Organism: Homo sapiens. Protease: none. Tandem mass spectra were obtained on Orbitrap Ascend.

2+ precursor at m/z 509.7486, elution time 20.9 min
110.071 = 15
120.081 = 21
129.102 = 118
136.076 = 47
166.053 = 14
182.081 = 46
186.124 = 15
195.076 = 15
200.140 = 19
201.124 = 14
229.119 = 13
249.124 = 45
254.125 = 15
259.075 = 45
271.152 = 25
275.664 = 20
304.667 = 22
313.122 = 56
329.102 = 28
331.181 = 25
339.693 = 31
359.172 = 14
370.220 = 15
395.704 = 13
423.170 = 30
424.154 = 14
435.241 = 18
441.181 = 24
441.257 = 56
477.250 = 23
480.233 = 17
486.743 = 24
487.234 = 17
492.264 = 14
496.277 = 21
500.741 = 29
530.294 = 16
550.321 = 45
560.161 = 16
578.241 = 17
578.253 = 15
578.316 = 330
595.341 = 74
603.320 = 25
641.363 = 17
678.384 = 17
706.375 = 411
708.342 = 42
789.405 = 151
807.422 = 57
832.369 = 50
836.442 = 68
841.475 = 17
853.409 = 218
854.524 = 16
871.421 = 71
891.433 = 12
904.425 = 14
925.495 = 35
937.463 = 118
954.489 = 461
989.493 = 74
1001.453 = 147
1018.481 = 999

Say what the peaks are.
| m/z | ion |
|---|---|
| 110.071 | immonium H |
| 120.081 | immonium F |
| 249.124 | y2-CH4SO+ |
| 254.125 | b2-NH3+ |
| 271.152 | b2+ |
| 313.122 | y2+ |
| 370.220 | b3+ |
| 423.170 | y3-H2O+ |
| 424.154 | y3-NH3+ |
| 441.181 | y3+ |
| 441.257 | b4+ |
| 500.741 | precursor-H2O++ |
| 550.321 | a5+ |
| 578.241 | y4+ |
| 578.316 | b5+ |
| 678.384 | a6+ |
| 706.375 | b6+ |
| 853.409 | b7+ |

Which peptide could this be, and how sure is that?
NRVAHQM(ox)F
ID confidence: 99%
Lower-ranked matches: none in contention